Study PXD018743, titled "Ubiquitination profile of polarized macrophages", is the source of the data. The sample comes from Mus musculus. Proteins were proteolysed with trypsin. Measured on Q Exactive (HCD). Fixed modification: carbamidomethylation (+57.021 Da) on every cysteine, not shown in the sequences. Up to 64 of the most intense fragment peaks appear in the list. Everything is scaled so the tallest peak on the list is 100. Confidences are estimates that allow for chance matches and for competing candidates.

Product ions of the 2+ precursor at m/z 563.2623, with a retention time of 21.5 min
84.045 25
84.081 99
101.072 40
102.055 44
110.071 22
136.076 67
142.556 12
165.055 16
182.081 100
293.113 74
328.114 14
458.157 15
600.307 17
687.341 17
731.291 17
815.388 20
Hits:
#1 K(gg)ASQASQEY (prob. 99%)
Modifications: a diglycine remnant of ubiquitin on K1
Calculated mass: 1124.5098 Da
Error: +0.2 ppm
Explained intensity: 67%
Bonds covered: 4 of 8
Source protein: Histone H2AX (H2ax, P27661)
Residues: 135-143
Taxon: Mus musculus
Observed mass: 1124.510 Da
Stretches of unproven order: K1-A5
Peak identities: 84.045 = imm E-18, 101.072 = imm Q, 102.055 = imm E, 136.076 = imm Y, 182.081 = y1, 293.113 = y2-18, 600.307 = b5, 687.341 = b6, 815.388 = b7